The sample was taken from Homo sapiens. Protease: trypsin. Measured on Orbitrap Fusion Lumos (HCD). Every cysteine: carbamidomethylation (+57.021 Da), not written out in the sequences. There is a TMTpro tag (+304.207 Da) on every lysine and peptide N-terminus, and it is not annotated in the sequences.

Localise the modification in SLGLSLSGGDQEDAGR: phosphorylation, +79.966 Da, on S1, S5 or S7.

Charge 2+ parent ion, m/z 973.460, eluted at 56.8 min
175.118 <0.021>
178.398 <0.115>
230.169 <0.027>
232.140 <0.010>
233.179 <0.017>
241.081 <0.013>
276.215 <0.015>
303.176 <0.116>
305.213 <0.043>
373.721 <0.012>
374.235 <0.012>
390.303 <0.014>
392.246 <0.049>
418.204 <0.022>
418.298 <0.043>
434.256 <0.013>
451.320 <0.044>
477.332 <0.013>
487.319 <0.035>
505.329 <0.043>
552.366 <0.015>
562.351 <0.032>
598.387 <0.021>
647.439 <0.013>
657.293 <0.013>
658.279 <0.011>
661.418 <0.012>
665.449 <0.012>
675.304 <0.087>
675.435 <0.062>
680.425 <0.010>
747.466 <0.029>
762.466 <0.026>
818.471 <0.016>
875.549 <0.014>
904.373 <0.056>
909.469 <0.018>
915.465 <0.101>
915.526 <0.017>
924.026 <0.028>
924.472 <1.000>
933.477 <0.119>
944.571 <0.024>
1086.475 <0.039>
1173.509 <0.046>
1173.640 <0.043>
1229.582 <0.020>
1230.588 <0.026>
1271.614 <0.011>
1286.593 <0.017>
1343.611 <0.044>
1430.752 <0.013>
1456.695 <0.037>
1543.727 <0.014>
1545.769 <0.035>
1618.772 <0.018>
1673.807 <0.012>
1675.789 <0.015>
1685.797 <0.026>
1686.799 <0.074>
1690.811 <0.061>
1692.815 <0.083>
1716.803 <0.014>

Modification at S7 explains b5 at 762.466 and b6 at 875.549; modification at S5 does not. The modification must be on S7, not on S1, to fit b1 at 392.246, b2 at 505.329 and b4 at 675.435. S7 is the site: SLGLSLS[Phospho]GGDQEDAGR.

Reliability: 99%
Ion assignments: y1 (175.12), y2 (232.14), y3 (303.18), y4 (418.20), y6 (675.30), y9 (904.37), b1 (392.25), b2 (505.33), b3 (562.35), b4 (675.44), b5 (762.47), b6 (875.55), b10 (1271.61), y6-18 (657.29), y6-17 (658.28), y11-98 (1086.48), y12-98 (1173.51), y13-98 (1286.59), y14-98 (1343.61), y15-98 (1456.70), b2-18 (487.32), b7-98 (944.57), b10-98 (1173.64), b12-98 (1430.75), b13-98 (1545.77), a2 (477.33), a4 (647.44), precursor-98(2+) (924.47), whole tag (305.21)